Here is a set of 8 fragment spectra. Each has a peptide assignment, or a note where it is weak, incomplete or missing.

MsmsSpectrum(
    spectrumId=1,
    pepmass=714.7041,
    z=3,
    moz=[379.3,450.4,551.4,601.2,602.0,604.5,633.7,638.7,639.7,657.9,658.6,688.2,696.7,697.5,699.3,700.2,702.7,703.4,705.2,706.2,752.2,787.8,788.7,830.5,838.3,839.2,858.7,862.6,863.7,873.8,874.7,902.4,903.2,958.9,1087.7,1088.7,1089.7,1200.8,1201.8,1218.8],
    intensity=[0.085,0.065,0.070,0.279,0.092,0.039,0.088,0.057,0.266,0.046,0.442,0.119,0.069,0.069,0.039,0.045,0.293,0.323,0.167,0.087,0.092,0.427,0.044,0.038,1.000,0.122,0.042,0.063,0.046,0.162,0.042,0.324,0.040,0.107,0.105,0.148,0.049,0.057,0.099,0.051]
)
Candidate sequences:
  EPLGATAQVHLYGGQVTSWK [0.98]
Elemental formula: C97H148N26O29
Bonds covered: 8 of 19
Interpreted peaks: b(4)-H2O (379.3) | y(11)²⁺ (638.7) | y(18)³⁺ (639.7) | y(12)²⁺ (688.2) | y(13)²⁺ (752.2) | y(14)²⁺ (787.8) | y(15)²⁺ (838.3) | y(16)²⁺ (873.8) | y(17)²⁺ (902.4) | y(18)²⁺ (958.9)

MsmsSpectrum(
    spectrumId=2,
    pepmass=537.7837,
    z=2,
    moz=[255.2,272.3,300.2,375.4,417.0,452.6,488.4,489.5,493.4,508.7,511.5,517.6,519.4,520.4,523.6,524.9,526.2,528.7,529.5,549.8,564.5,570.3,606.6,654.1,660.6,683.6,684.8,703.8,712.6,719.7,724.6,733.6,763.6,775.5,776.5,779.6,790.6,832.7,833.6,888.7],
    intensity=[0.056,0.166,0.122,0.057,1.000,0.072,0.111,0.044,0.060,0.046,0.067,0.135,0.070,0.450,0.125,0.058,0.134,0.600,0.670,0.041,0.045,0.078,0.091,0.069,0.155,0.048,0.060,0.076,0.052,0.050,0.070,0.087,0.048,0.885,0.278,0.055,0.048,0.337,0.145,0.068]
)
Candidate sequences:
  WLDGDLTVR [0.75]
Interpreted peaks: a(2) (272.3) | b(2) (300.2) | y(3) (375.4) | y(4) (488.4) | y(4)+i (489.5) | parent-H2O²⁺ (528.7) | y(6) (660.6) | y(7) (775.5) | y(7)+i (776.5) | y(8) (888.7)

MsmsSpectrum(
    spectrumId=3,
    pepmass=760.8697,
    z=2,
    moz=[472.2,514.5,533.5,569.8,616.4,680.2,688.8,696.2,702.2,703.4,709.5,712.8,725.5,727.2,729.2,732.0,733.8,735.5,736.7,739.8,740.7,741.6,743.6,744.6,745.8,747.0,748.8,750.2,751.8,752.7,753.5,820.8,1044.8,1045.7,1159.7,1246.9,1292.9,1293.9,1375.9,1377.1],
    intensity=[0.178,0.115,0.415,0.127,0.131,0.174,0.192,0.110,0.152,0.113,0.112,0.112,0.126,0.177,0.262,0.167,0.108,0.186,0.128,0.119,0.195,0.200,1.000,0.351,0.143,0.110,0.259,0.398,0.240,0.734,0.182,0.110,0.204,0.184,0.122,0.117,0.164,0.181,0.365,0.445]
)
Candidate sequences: not identified

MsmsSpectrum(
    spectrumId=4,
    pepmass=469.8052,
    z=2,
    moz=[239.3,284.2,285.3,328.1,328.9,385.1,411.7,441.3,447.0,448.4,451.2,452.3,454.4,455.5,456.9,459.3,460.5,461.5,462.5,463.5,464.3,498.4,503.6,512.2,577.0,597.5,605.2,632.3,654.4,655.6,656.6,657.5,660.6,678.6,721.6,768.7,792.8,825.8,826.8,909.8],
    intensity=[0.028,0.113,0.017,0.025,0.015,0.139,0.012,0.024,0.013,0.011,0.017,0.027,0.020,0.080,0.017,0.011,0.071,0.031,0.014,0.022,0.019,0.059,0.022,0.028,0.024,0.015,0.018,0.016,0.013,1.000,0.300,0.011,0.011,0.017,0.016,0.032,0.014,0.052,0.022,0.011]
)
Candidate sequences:
  LGIPNILAK [0.65]
Interpreted peaks: b(3) (284.2) | y(7)²⁺ (385.1) | y(6) (655.6) | y(6)+i (656.6) | y(7) (768.7) | y(8) (825.8) | y(8)+i (826.8)

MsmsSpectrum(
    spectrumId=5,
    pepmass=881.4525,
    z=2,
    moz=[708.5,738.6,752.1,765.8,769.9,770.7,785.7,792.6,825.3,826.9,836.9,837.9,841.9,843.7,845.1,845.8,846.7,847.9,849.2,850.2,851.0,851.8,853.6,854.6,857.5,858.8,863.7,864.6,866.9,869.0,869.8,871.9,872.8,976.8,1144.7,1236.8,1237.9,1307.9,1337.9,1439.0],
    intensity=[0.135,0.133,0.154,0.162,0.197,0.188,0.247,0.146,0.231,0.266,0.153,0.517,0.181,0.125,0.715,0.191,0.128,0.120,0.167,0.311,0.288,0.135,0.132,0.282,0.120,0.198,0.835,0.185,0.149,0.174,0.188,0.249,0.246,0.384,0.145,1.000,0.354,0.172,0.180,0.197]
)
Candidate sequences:
  LPLTTPSEFDAAVDSAK [0.40]
Interpreted peaks: y(16)²⁺ (825.3) | y(12) (1236.8) | y(12)+i (1237.9) | y(13) (1337.9) | y(14) (1439.0)

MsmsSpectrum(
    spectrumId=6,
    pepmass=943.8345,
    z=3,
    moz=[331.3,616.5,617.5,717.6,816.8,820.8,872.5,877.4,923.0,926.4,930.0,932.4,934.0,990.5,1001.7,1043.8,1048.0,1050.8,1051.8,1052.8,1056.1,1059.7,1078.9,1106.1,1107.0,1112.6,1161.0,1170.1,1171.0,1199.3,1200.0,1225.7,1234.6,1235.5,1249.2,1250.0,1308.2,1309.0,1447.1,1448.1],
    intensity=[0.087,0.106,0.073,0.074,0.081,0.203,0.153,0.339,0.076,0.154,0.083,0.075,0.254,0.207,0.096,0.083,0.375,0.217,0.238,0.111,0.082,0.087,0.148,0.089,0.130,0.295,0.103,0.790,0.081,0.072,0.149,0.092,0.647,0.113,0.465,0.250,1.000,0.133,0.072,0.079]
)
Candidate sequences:
  TNFEDEDLLLNLLAVINSVETNKPK [0.90]
Elemental formula: C125H205N31O43
Bonds covered: 8 of 24
Interpreted peaks: y(15)²⁺ (820.8) | y(23)³⁺ (872.5) | y(16)²⁺ (877.4) | y(17)²⁺ (934.0) | y(18)²⁺ (990.5) | y(19)²⁺ (1048.0) | y(10)-NH3 or y(20)²⁺ (1112.6) | y(21)²⁺ (1170.1) | y(22)²⁺ (1234.6) | y(23)²⁺ (1308.2)

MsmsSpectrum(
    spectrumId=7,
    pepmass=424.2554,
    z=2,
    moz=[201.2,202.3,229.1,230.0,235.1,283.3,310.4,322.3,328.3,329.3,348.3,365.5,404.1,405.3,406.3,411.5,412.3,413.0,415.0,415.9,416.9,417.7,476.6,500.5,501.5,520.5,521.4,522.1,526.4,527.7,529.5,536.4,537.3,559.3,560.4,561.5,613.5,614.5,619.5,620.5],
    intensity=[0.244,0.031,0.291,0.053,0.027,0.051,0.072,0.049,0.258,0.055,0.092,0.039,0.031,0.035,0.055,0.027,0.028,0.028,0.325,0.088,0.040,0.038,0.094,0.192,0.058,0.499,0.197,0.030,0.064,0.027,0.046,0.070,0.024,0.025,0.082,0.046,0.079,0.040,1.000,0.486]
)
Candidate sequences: unassigned

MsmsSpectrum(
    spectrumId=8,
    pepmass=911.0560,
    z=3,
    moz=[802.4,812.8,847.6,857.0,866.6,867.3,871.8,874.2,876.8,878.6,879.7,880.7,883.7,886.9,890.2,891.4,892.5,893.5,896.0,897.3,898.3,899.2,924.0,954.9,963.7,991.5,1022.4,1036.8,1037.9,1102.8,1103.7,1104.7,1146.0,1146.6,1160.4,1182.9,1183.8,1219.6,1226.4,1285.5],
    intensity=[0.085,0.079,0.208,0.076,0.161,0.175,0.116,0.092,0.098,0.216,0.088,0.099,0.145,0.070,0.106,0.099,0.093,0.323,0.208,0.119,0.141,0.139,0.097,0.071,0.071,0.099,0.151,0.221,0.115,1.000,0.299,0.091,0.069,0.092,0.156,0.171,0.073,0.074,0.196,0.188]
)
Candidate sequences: unknown

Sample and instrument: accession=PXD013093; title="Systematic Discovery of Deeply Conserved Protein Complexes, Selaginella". Species sampled: Selaginella moellendorffii. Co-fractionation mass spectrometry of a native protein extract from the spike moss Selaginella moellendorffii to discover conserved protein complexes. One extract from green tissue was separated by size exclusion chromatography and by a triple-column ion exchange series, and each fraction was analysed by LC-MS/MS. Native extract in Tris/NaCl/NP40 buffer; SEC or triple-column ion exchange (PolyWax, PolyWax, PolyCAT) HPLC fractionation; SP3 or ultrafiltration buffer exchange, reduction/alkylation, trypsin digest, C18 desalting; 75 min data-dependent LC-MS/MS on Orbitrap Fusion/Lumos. For digestion, trypsin was used. The spectra were recorded on Orbitrap Fusion Lumos. MS2 resolution: low (0.5 m/z tolerance).